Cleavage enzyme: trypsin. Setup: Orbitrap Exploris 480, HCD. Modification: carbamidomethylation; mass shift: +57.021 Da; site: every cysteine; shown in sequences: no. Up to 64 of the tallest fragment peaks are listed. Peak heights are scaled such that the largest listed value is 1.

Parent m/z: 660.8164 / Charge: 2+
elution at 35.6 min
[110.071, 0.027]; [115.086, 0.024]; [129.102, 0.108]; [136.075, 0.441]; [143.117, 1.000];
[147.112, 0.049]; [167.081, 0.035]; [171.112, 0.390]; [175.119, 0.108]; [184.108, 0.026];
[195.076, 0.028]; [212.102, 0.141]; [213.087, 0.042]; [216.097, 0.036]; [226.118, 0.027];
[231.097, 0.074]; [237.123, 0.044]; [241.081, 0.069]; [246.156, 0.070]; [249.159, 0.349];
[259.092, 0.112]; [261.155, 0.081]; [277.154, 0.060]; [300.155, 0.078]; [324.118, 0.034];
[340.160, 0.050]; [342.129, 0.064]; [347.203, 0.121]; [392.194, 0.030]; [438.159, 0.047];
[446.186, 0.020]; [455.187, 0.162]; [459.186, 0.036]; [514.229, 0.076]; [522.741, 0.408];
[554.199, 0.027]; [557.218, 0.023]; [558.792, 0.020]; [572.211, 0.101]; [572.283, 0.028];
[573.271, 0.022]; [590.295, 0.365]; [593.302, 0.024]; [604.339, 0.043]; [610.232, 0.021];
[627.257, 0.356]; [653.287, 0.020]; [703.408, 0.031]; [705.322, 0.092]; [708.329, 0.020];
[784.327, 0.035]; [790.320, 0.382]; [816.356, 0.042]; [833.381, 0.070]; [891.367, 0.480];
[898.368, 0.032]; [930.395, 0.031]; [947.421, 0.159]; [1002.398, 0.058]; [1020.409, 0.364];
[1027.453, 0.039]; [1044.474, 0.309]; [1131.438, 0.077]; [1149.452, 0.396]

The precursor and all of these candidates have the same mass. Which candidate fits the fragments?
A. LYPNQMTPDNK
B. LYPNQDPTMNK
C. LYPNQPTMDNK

B, i.e. LYPNQDPTMNK. Looking at matched b and y ions, we get 8 for A, 10 for B and 8 for C.

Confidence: confident
Marked peaks: {"immonium Y": 136.075, "y9++": 522.741, "y5": 590.295, "a2": 249.159, "y9": 1044.474, "int PNQD": 455.187, "y8": 947.421, "y1-H2O": 129.102, "y6": 705.322, "y2": 261.155, "y9-NH3++": 514.229, "y7": 833.381, "b2": 277.154, "int PNQ": 340.160, "y1": 147.112, "y7-NH3": 816.356, "y9-NH3": 1027.453, "y8-NH3": 930.395, "y3": 392.194, "y5-H2O": 572.283, "y5-NH3": 573.271, "int PNQDPT": 653.287}